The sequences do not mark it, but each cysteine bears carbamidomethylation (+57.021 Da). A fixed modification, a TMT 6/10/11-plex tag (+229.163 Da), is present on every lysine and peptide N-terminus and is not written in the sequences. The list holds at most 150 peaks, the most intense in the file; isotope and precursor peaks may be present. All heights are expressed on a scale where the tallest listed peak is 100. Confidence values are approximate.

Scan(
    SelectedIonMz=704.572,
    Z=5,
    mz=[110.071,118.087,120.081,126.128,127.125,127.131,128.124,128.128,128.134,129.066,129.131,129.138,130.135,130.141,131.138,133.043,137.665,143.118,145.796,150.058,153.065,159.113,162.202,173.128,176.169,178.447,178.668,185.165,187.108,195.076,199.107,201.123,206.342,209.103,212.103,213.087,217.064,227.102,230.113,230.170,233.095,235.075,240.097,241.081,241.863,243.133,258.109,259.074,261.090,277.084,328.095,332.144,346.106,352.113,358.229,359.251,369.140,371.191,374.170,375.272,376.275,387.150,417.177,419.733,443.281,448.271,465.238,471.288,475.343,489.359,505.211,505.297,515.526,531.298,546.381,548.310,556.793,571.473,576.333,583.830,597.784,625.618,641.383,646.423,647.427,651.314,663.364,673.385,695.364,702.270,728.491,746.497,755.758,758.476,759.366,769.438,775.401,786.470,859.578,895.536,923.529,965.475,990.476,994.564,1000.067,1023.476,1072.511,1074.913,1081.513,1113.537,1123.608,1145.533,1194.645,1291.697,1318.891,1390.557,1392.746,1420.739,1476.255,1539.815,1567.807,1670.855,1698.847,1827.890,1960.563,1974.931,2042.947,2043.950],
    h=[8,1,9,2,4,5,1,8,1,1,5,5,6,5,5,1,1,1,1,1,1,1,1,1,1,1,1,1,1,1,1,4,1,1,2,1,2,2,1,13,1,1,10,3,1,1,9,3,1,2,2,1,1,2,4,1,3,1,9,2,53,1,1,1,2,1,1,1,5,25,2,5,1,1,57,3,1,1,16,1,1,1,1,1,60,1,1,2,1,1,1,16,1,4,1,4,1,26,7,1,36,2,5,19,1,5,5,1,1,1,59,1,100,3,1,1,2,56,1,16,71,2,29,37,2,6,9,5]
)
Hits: {"QFAPIHAEAPEFMEM[+15.9949]SVEQEILVTGIK": "95%", "QFAPIHAEAPEFM[+15.9949]EMSVEQEILVTGIK": "5%"}
Same sequence; the site is what is uncertain.
PTMs: oxidation on M15 | Elemental formula: C153[13C]8H254N34[15N]2O47S2 | Calculated monoisotopic mass: 3517.8243 Da | Bond coverage: 22 of 26 | From protein: ATP synthase F(1) complex subunit beta, mitochondrial (ATP5F1B, P06576) | Residues: 162-188 | Taxon: Homo sapiens
Explained peaks (first sequence):
H immonium: 110.071
F immonium: 120.081
reporter ion: 126.128
reporter ion: 127.125
reporter ion: 127.131
reporter ion: 128.124
reporter ion: 128.128
reporter ion: 128.134
reporter ion: 129.131
reporter ion: 129.138
reporter ion: 130.135
reporter ion: 130.141
reporter ion: 131.138
int SV-CO: 159.113
int VT-CO: 173.128
int SV: 187.108
int PE-CO: 199.107
int VT: 201.123
int HA: 209.103
int M[+15.9949]S-H2O: 217.064
int PE: 227.102
int EQ-CO: 230.113
cleaved tag: 230.170
int ME-CO: 233.095
int M[+15.9949]S: 235.075
int EQ-H2O: 240.097
int EI: 243.133
int EQ: 258.109
int EM[+15.9949]-H2O: 259.074
int ME: 261.090
int EM[+15.9949]: 277.084
b1: 358.229
y1-NH3: 359.251
int EQE-H2O: 369.140
int QEI: 371.191
int PEF: 374.170
y1: 376.275
int EQE: 387.150
y2: 489.359
int PEFM: 505.211
b2: 505.297
y3: 546.381
b3: 576.333
y4: 647.427
b4: 673.385
y5-H2O: 728.491
y5: 746.497
a5: 758.476
b5-NH3: 769.438
b12-H2O(2+): 775.401
b5: 786.470
y6: 859.578
a6: 895.536
b6: 923.529
b7: 994.564
b17-NH3(2+): 1072.511
b8: 1123.608
b18(2+): 1145.533
b9: 1194.645
b10: 1291.697
a11: 1392.746
b11: 1420.739
a12: 1539.815
b12: 1567.807
a13: 1670.855
b13: 1698.847
b14: 1827.890
b15: 1974.931

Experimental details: The sample originates from Homo sapiens. Digest: trypsin. Instrument = Q Exactive. Fragments with a clear isotope pattern were recalculated as singly charged ions.